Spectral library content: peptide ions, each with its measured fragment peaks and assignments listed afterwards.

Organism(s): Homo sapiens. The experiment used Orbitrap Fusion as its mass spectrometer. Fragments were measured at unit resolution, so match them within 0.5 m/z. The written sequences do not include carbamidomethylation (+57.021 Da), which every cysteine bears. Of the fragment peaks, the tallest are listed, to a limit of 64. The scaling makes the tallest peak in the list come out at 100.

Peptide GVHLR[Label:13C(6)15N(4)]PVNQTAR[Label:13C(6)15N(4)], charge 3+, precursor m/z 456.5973
120.21/4.08;122.14/5.10;129.12/49.10 a2;130.13/5.10;136.15/14.79
137.20/4.40;157.06/4.47 b2;167.07/10.91 y1-H2O;169.12/5.61;175.11/5.60
185.14/25.17 y1;209.20/7.93;223.13/11.62;238.10/4.02 y2-H2O;249.22/6.42
251.11/10.08;256.21/5.19 y2;263.18/16.16;276.16/14.99 b3-H2O;277.16/4.35
280.20/7.54;287.15/4.34 b5^2+;293.24/10.74;294.17/10.17;357.14/8.55 y3
364.22/5.15;365.44/4.75;372.87/5.36;374.74/17.03;389.75/4.10
398.57/15.10 y7^2+ or y10-H2O^3+;399.33/11.04;401.25/8.15;404.08/4.70;404.69/73.14 y10^3+
414.28/5.07;417.29/4.78;428.32/5.29;439.42/6.07;445.08/7.46
448.33/4.88;468.28/3.72 y4-NH3;469.60/5.17;472.19/6.81;472.85/4.62
481.13/19.82 y8^2+;481.91/9.08;485.32/8.61 y4;529.44/10.57;537.22/7.20
537.98/100.00 y9^2+;555.24/3.74;582.27/5.00 y5-NH3;584.38/3.67;597.54/12.03 y10-H2O^2+
598.36/4.16;599.28/12.46 y5;605.68/4.68;606.55/66.36 y10^2+;610.21/3.86
777.38/4.91 y7-H2O;795.38/32.20 y7;796.35/13.89 y7 iso1;943.48/4.61 y8-H2O
Match confidence: 0.99